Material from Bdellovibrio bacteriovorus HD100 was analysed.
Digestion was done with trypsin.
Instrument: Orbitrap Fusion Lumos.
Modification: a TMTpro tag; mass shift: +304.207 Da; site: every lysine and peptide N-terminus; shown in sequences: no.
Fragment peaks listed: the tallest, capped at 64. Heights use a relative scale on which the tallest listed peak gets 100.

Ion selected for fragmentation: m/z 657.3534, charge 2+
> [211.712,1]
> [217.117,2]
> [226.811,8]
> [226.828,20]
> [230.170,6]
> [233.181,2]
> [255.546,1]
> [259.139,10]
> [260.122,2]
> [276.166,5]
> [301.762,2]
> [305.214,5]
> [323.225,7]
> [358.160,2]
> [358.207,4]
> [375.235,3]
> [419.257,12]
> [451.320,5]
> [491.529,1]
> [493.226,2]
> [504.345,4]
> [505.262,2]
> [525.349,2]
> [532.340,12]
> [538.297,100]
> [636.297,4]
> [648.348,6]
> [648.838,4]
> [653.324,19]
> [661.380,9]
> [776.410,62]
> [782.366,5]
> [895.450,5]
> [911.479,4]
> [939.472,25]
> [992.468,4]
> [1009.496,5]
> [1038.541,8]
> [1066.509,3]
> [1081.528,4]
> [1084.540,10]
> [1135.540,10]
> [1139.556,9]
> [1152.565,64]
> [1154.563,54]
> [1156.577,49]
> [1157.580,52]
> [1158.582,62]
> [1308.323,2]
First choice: NIEDYVTR (99%)
Elemental formula: C51[13C]7H93N13[15N]2O19; Error: -1.9 ppm; Intensity explained: 44%; Bond coverage: 6 of 7; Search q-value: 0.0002; Taxon: Bdellovibrio bacteriovorus; Measured neutral mass: 1312.692 Da
Ions assigned:
ion	m/z
y2-NH3+	259.139
y2+	276.166
tag ion	305.214
internal-IED	358.160
y3-NH3+	358.207
y3+	375.235
b1+	419.257
a2+	504.345
b2+	532.340
y4+	538.297
y5-NH3+	636.297
precursor-H2O++	648.348
precursor-NH3++	648.838
y5+	653.324
b3+	661.380
b4+	776.410
y6+	782.366
y7+	895.450
a5+	911.479
b5+	939.472
b6+	1038.541